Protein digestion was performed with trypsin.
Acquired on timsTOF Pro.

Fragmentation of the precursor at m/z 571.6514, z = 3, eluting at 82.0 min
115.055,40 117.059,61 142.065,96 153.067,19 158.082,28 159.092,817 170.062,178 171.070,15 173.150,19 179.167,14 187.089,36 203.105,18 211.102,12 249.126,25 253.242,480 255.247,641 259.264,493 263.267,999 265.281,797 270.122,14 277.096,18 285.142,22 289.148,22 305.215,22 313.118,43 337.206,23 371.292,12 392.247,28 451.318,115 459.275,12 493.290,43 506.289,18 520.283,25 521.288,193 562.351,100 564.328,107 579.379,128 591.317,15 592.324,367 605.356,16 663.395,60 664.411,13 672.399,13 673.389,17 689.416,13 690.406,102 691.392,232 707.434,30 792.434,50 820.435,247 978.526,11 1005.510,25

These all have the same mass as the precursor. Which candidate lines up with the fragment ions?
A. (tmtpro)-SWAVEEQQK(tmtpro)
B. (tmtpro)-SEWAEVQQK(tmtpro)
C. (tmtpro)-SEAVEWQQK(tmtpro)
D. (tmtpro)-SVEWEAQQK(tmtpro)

Answer: C

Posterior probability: 99%
Matched peaks: 159.092 = imm(W) | 592.324 = b3+ | 820.435 = b5+ | 691.392 = b4+ | 521.288 = b2+ | 579.379 = y2+ | 451.318 = y1+ | 564.328 = a3+ | 690.406 = y3-NH3+ | 562.351 = y2-NH3+ | 663.395 = a4+ | 792.434 = a5+ | 493.290 = a2+ | 707.434 = y3+ | 392.247 = b1+ | 305.215 = whole tag